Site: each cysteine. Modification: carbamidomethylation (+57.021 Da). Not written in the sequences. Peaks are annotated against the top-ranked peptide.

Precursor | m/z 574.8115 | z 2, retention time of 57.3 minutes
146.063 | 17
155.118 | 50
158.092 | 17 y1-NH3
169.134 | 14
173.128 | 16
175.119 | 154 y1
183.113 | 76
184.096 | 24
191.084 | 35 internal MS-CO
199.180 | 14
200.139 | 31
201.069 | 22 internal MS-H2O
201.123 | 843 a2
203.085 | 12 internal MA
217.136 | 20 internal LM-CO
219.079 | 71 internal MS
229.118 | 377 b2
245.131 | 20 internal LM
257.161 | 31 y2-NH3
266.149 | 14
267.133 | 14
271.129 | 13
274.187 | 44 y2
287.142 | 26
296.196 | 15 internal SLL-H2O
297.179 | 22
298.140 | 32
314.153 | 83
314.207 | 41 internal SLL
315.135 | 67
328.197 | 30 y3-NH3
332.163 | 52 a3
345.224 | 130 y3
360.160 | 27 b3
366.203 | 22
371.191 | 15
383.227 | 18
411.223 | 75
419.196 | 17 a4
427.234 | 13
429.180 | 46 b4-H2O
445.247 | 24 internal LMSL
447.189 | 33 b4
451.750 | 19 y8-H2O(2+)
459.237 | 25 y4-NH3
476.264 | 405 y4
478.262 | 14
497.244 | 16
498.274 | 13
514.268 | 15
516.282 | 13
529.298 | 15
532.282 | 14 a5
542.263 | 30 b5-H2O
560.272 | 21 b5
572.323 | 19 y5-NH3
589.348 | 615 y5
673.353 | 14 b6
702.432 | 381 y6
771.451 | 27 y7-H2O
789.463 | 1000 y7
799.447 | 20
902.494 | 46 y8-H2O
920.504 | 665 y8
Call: N(+0.98)LMSLLMAVR
Chance of being right: 0.99
Formula: C49H89N13O14S2
Theoretical neutral mass: 1147.6093 Da
Bond coverage: 8 of 9
Protein match: Fanconi anemia group E protein (FANCE, Q9HB96)
Protein positions: 97-106
Taxon: Homo sapiens
Measured neutral mass: 1147.608 Da

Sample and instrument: The sample was prepared from Homo sapiens. Peptides were generated by digestion with trypsin. Fragmentation mode: HCD.